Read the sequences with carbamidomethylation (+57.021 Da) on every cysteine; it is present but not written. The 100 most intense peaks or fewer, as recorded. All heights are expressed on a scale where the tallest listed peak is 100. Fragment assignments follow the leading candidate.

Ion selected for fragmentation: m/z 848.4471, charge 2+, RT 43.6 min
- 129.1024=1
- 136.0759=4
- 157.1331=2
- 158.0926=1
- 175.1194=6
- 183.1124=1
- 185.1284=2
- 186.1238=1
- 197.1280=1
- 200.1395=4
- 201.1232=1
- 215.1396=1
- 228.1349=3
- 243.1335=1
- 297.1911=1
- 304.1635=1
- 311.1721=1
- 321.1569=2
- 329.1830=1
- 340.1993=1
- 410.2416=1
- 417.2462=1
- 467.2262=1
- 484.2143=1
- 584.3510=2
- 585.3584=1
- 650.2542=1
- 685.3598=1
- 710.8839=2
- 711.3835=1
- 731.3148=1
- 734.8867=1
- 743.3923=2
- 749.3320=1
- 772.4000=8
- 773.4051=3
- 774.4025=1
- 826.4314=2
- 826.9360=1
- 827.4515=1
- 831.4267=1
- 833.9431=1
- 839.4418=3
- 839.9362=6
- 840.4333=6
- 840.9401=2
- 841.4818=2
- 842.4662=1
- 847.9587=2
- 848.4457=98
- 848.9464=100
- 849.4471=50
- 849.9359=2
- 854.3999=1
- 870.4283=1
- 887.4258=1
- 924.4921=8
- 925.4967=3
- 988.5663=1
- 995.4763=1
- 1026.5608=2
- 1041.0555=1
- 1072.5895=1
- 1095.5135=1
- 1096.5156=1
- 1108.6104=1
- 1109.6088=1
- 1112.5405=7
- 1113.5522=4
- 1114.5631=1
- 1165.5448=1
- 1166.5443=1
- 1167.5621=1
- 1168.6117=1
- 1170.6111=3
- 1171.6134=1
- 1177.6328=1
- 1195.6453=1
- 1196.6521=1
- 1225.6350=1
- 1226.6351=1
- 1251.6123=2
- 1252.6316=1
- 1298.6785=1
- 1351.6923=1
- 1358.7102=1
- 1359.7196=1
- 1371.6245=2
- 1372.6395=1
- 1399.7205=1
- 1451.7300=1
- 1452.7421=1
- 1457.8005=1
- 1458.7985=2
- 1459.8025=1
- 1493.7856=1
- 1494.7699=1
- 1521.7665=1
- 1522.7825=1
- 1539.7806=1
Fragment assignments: 136.0759 (Imm-Y), 158.0926 (y1-NH3), 175.1194 (y1), 183.1124 (int TV-H2O), 197.1280 (int IT-H2O), 200.1395 (a2), 201.1232 (int TV), 215.1396 (int IT), 228.1349 (b2), 311.1721 (b3-H2O), 321.1569 (y2-NH3), 329.1830 (b3), 410.2416 (b4-H2O), 584.3510 (b5), 585.3584 (b5 isotope), 734.8867 (y12++), 772.4000 (y6), 773.4051 (y6 isotope), 774.4025 (y6 2nd isotope), 839.4418 (precursor-H2O++), 839.9362 (precursor-NH3++), 840.4333 (precursor-NH3++ isotope), 840.9401 (precursor-NH3++ 2nd isotope), 848.4457 (precursor++), 848.9464 (precursor++ isotope), 849.4471 (precursor++ 2nd isotope), 887.4258 (y7), 924.4921 (b8), 925.4967 (b8 isotope), 1095.5135 (y9-NH3), 1108.6104 (b10), 1109.6088 (b10 isotope), 1112.5405 (y9), 1113.5522 (y9 isotope), 1114.5631 (y9 2nd isotope), 1177.6328 (b11-H2O), 1195.6453 (b11), 1196.6521 (b11 isotope), 1251.6123 (y10-NH3), 1358.7102 (b12), 1359.7196 (b12 isotope), 1451.7300 (y12-NH3), 1452.7421 (y12-NH3 isotope), 1493.7856 (a13), 1521.7665 (b13), 1522.7825 (b13 isotope)
Best hit: NITVRPQDLASYYR
Reliability: 99%
Next best: n/a
Mods: none | Calculated monoisotopic mass: 1694.8740 Da | Precursor mass error: +3.3 ppm | Explained intensity: 86% | Backbone bonds with an ion: 9 of 13 | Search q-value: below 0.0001 | From protein: Uncharacterized protein (FRAAL6236, Q0RCG5) | Protein positions: 85-98 | Protein's organism: Frankia alni | Precursor neutral mass: 1694.880 Da | Residues whose order the peaks leave open: N1-I2, V4-R5, P6-Q7, L9-A10
Another precursor seems to contribute: AIITQGSGGAPVEVIER (2+), giving 185.1284 (b2), 304.1635 (y2), 417.2462 (y3), 841.4818 (y7), 1026.5608 (y10), 1170.6111 (y12), 1298.6785 (y13), 1399.7205 (y14)

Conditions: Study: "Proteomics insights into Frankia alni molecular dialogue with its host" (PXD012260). Source organism: Frankia alni ACN14a. Experimental condition: strain: ACN14a. The proteins had been digested by trypsin. The mass spectrometer was Q Exactive.